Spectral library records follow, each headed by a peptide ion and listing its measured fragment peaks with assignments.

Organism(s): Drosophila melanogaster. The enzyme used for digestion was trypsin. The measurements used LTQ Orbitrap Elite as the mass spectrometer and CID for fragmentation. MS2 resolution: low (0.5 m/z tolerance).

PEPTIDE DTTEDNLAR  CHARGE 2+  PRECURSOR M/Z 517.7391
175.2	9	y1
198.2	5	?
199.2	7	b2-18
213.1	8	?
217.1	10	b2
230.2	15	?
246.3	10	y2
282.3	5	?
289.2	5	?
300.4	16	?
343.4	7	?
359.3	8	y3
360.3	8	?
370.4	8	?
392.2	12	?
400.9	100	y7-18^2
409.9	39	y7^2
411.2	6	?
413.1	4	?
418.0	5	?
442.3	8	?
447.2	8	b4
451.3	5	?
454.8	7	?
456.4	9	y4-17
460.4	7	?
464.6	7	?
465.4	5	?
466.7	6	?
468.7	6	?
469.4	6	?
473.4	26	y4
474.5	8	y4+i
475.5	17	?
476.4	6	?
477.7	14	?
482.4	16	?
485.9	21	?
486.8	8	?
490.8	24	?
491.4	16	?
570.4	5	y5-18
588.3	71	y5
603.7	5	?
604.4	20	?
605.4	6	?
606.7	6	?
607.5	5	?
633.3	7	?
639.8	5	?
646.4	5	?
651.6	13	?
652.3	19	?
661.4	5	?
691.4	24	?
692.5	16	?
699.5	7	y6-18
717.6	37	y6
756.8	6	?
757.5	7	?
771.9	6	?
805.6	11	?
818.5	53	y7
860.7	6	?
Chance of being right: 0.99

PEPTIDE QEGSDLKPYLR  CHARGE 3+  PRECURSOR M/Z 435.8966
129.2	11	?
143.1	2	?
171.1	3	?
175.2	2	y1
195.1	2	?
213.2	2	?
223.2	2	?
233.3	3	?
241.3	15	b2-17
242.2	16	?
254.3	3	?
272.3	3	?
274.8	24	y4^2
288.4	4	y2
298.3	3	?
325.4	3	?
338.9	10	y5^2
339.5	2	?
344.5	2	?
348.7	2	?
353.5	7	?
357.5	3	?
362.1	5	?
367.3	3	?
371.3	4	?
373.4	4	?
376.5	3	?
385.4	4	?
390.5	4	?
391.4	3	?
395.4	100	y6^2
399.6	3	?
400.6	7	?
401.4	4	?
402.5	4	?
407.4	3	?
451.4	5	y3
452.8	10	y7^2
453.4	4	?
464.3	3	?
472.4	13	?
482.3	8	?
483.3	4	?
496.3	7	?
497.0	4	?
499.3	62	b5-18
500.3	17	b5-18+i
515.8	11	y9-18^2
517.3	5	b5
525.0	90	y9^2
548.4	100	y4
549.4	24	y4+i
571.5	2	?
584.5	2	?
589.3	3	?
594.4	3	?
603.0	2	?
612.3	21	b6-18
613.4	4	b6-18+i
645.2	25	?
676.6	2	y5
700.6	8	?
701.6	5	?
740.6	5	?
Chance of being right: 0.99

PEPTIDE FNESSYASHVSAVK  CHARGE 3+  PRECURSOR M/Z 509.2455
175.2	3	?
197.1	3	?
217.3	5	?
224.3	3	?
225.2	4	?
245.2	6	?
262.2	14	b2
320.8	5	?
339.3	3	?
346.1	3	?
361.3	9	?
362.3	4	?
364.1	5	?
374.3	6	?
391.1	4	?
399.7	8	y8^2
400.4	4	?
404.5	4	?
407.5	3	?
410.3	3	?
415.3	2	?
421.4	3	?
433.4	4	?
443.1	7	?
448.5	5	?
449.2	6	?
455.3	3	?
460.4	9	y13^3 or b4-18
461.3	8	?
463.4	4	?
468.5	3	?
473.2	8	?
474.4	4	?
476.5	6	?
481.4	24	y9^2
515.7	3	?
522.5	4	?
523.4	3	?
524.9	27	y10^2
540.6	4	?
541.7	3	?
550.6	4	?
559.5	6	?
568.5	63	y11^2
573.5	4	?
574.5	3	?
615.1	6	?
624.0	47	y12-18^2
633.1	100	y12^2
640.6	5	y6
641.5	3	?
654.6	3	?
663.6	3	?
672.4	19	?
673.0	3	?
681.5	32	?
689.9	28	y13^2
690.5	17	?
727.6	8	y7
728.6	3	y7+i
775.6	4	?
776.7	3	?
798.6	11	y8
799.6	3	?
Chance of being right: 0.99

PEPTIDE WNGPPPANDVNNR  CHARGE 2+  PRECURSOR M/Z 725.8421
284.2	6	b2-17
289.3	2	y2
301.3	4	b2
341.3	2	b3-17
392.3	3	?
393.4	3	?
403.2	5	?
410.2	3	?
450.4	7	?
490.4	3	?
495.4	3	?
498.8	34	y9^2
502.4	11	y4
503.3	5	?
517.3	2	?
518.3	4	?
535.4	5	b5-17
538.7	6	?
539.4	2	?
547.4	100	y10^2
575.9	36	y11^2
576.7	2	?
592.4	3	?
600.2	3	?
604.4	2	?
615.5	5	?
617.4	4	y5
621.2	4	?
628.4	2	?
633.2	4	?
644.2	2	?
649.5	3	b6
652.6	2	?
659.9	2	?
662.5	2	?
663.5	3	?
664.6	3	?
668.7	4	?
673.5	6	?
676.6	3	?
689.4	3	?
690.5	3	?
691.7	5	?
694.7	6	?
731.5	4	y6
732.6	3	?
801.6	2	?
802.6	2	?
817.6	2	?
823.1	4	?
846.1	3	?
899.6	27	y8
900.6	7	y8+i
908.3	2	?
915.5	2	?
979.7	3	?
996.6	28	y9
997.7	8	y9+i
1093.7	8	y10
1094.7	4	y10+i
1104.6	3	?
1150.7	12	y11
1151.7	2	y11+i
1248.7	3	a12
Chance of being right: 0.99

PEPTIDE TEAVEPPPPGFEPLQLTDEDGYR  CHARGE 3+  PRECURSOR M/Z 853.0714
394.6	5	?
419.3	6	?
449.4	5	?
510.3	7	y4
512.3	13	b5-18
530.2	4	?
580.5	5	?
599.3	5	?
630.0	9	?
639.7	27	?
640.8	5	?
645.3	6	?
654.2	11	y11^2
668.6	5	?
710.4	7	?
711.4	7	?
719.0	8	?
722.4	19	?
740.0	6	?
745.2	13	?
754.5	12	y6
757.3	8	?
771.5	5	?
789.3	5	?
795.8	8	b15^2
816.9	4	?
818.5	4	?
819.7	7	?
823.3	7	?
876.1	7	?
903.1	6	?
917.5	10	y16^2
918.2	15	?
927.8	9	?
932.6	5	?
957.6	7	?
960.9	9	?
966.4	9	y17^2
968.6	12	y8
969.5	12	?
979.5	5	?
980.6	5	?
1006.0	20	?
1012.5	5	?
1014.8	100	y18^2
1015.6	7	?
1035.0	10	?
1053.6	4	?
1060.7	7	?
1062.9	6	?
1066.0	9	?
1068.1	6	?
1079.1	9	y19^2
1080.0	14	?
1096.6	7	y9
1107.5	4	?
1122.6	5	b11
1131.5	6	?
1132.4	4	?
1192.4	16	b22^2
1194.7	5	?
1251.8	6	b12
1252.7	5	b12+i
1306.7	7	y11
Chance of being right: 0.99